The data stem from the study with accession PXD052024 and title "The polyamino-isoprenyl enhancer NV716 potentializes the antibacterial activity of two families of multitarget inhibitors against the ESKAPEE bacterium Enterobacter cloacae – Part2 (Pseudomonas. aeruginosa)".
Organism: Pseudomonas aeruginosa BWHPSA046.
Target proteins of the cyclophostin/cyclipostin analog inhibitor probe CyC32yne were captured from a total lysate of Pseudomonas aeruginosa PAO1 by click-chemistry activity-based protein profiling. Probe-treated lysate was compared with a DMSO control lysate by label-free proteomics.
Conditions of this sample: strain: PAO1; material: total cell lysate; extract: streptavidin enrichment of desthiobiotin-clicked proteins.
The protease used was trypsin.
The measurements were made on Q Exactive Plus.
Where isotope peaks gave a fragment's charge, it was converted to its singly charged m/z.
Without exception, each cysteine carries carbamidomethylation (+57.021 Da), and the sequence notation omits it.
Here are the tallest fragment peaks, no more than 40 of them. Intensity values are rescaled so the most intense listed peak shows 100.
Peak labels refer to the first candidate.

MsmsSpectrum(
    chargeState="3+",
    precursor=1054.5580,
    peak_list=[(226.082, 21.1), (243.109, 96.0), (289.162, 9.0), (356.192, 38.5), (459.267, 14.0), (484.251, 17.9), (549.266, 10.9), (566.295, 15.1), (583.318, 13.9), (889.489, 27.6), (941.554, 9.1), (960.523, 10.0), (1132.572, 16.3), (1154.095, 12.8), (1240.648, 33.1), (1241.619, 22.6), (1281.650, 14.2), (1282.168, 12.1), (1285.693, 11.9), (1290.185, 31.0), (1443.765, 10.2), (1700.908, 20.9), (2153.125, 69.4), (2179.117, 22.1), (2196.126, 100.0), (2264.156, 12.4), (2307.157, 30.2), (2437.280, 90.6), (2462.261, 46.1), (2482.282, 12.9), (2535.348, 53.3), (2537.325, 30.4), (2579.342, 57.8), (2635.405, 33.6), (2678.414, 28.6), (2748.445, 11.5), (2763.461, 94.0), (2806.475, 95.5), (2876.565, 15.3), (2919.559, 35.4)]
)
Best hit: no confident match